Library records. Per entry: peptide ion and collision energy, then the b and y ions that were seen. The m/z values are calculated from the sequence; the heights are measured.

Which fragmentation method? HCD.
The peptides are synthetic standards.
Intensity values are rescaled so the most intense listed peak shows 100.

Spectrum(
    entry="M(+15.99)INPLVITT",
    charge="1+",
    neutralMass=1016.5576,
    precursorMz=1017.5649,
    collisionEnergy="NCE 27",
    peaks=[(684.375, 100, "b6"), (585.307, 55, "b5"), (797.459, 49, "b7"), (375.170, 48, "b3"), (643.403, 32, "y6"), (261.127, 26, "b2"), (898.507, 11, "b8"), (472.222, 11, "b4"), (757.445, 4, "y7"), (433.266, 1, "y4"), (221.113, 1, "y2"), (334.197, 1, "y3")]
)

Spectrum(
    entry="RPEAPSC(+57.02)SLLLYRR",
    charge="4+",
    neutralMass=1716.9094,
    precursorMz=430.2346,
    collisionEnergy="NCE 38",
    peaks=[(383.204, 100, "b3"), (454.241, 93, "b4"), (175.119, 84, "y1"), (632.845, 39, "y10 2+"), (584.319, 39, "y9 2+"), (460.787, 38, "y7 2+"), (254.161, 36, "b2"), (540.803, 29, "y8 2+"), (417.271, 12, "y6 2+"), (360.729, 11, "y5 2+"), (494.283, 9, "y3"), (607.367, 9, "y4"), (276.150, 7, "b5 2+"), (638.326, 7, "b6"), (304.187, 5, "y4 2+"), (422.233, 4, "y10 3+"), (720.452, 4, "y5"), (331.220, 3, "y2")]
)

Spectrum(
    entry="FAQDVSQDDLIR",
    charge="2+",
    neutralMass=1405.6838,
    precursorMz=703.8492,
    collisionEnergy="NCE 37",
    peaks=[(846.432, 100, "y7"), (1060.527, 54, "y9"), (945.500, 47, "y8"), (401.287, 35, "y3"), (516.314, 30, "y4"), (175.119, 28, "y1"), (631.341, 20, "y5"), (759.400, 20, "y6"), (219.113, 20, "b2"), (462.198, 12, "b4"), (1188.585, 12, "y10"), (288.203, 8, "y2"), (347.171, 7, "b3"), (1259.623, 5, "y11")]
)

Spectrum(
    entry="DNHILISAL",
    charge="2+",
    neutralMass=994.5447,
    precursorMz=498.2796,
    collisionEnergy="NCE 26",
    peaks=[(132.102, 100, "y1"), (593.304, 88, "b5"), (706.388, 70, "b6"), (480.220, 63, "b4"), (203.139, 49, "y2"), (793.420, 35, "b7"), (367.136, 27, "b3"), (290.171, 21, "y3"), (864.457, 20, "b8"), (432.732, 7, "b8 2+"), (397.214, 6, "b7 2+"), (403.255, 4, "y4"), (297.156, 2, "b5 2+")]
)

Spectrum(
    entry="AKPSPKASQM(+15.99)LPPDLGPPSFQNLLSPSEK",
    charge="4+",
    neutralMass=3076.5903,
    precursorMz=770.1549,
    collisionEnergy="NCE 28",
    peaks=[(722.378, 100, "y13 2+"), (817.932, 94, "b16 2+"), (547.272, 79, "y5"), (460.240, 77, "y4"), (660.356, 53, "y6"), (200.139, 46, "b2"), (887.483, 39, "y8"), (732.879, 38, "b14 2+"), (1346.695, 37, "y12"), (1155.619, 33, "b11"), (1347.694, 27, "y25 2+"), (773.440, 23, "y7"), (578.313, 18, "b11 2+"), (789.421, 17, "b15 2+"), (1015.542, 17, "y9"), (626.840, 16, "b12 2+"), (961.997, 14, "y18 2+"), (958.501, 13, "b19 2+"), (147.113, 12, "y1"), (675.366, 11, "b13 2+"), (866.448, 11, "y24 3+"), (866.459, 11, "b17 2+"), (1032.035, 10, "b20 2+"), (1153.086, 10, "b22 2+"), (1162.610, 10, "y10"), (1096.064, 8, "b21 2+"), (750.888, 8, "y14 2+"), (1249.642, 8, "y11"), (1018.539, 7, "y19 2+"), (673.851, 6, "y12 2+"), (545.624, 5, "b16 3+"), (299.171, 5, "b9 3+"), (384.224, 5, "b4")]
)

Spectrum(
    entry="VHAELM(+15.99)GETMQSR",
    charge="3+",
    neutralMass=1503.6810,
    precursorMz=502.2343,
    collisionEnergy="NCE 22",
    peaks=[(622.298, 100, "y5"), (550.298, 46, "b5"), (521.250, 46, "y4"), (349.171, 43, "b6 2+"), (808.362, 31, "y7"), (697.334, 28, "b6"), (390.210, 27, "y3"), (492.726, 25, "b9 2+"), (442.203, 21, "b8 2+"), (311.652, 17, "y5 2+"), (377.681, 14, "b7 2+"), (237.135, 13, "b2"), (754.355, 13, "b7"), (262.151, 12, "y2"), (883.398, 11, "b8"), (751.340, 8, "y6")]
)

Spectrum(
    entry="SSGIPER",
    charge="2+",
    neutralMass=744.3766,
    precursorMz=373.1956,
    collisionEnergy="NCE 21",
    peaks=[(401.214, 100, "y3"), (571.320, 50, "y5"), (175.071, 18, "b2"), (232.093, 15, "b3"), (345.177, 9, "b4"), (658.352, 5, "y6"), (514.298, 5, "y4"), (175.119, 4, "y1"), (329.680, 2, "y6 2+"), (257.653, 1, "y4 2+"), (304.162, 1, "y2"), (442.230, 1, "b5")]
)